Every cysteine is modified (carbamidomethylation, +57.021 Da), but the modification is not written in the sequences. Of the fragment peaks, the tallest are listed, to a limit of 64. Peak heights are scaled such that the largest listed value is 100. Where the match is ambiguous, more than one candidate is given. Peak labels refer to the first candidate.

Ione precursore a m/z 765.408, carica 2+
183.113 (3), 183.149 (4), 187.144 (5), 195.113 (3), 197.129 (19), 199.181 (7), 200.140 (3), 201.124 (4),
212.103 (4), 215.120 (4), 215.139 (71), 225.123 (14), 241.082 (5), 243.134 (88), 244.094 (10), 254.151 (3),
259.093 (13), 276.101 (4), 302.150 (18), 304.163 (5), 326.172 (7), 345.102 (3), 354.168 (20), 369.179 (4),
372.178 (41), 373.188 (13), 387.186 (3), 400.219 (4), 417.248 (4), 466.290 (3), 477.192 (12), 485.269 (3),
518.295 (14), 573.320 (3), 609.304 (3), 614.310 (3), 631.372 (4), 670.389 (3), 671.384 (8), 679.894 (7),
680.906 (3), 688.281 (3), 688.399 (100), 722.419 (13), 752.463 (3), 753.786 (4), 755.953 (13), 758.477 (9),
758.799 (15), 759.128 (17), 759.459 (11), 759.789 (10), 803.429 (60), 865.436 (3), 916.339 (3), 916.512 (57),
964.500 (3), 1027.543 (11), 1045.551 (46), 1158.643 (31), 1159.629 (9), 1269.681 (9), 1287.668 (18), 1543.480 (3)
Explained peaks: y2 +ER 304.16, y3 +L 417.25, y4 +T 518.30, y5 +L 631.37, y6 +G 688.40, y7 +D 803.43, y8 +I 916.51, y9 +E 1045.55, y10 +L 1158.64, y11 +E 1287.67, b2 +LE 243.13, b3 +E 372.18, b4 +L 485.27, b5 +E 614.31, y3-NH3 400.22, y6-H2O 670.39, y6-NH3 671.38, y9-H2O 1027.54, y11-H2O 1269.68, b2-H2O 225.12, b3-H2O 354.17, a2 215.14, internal EE-H2O 241.08, internal EE 259.09, internal DGLT 387.19
Best candidate: LEELEIDGLTLER
Posterior probability: 99%
Other possibilities: none found
Formula: C66H112N16O25; Precursor neutral mass: 1528.801 Da

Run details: Enzyme: trypsin. How were the spectra acquired? On Q Exactive, using HCD.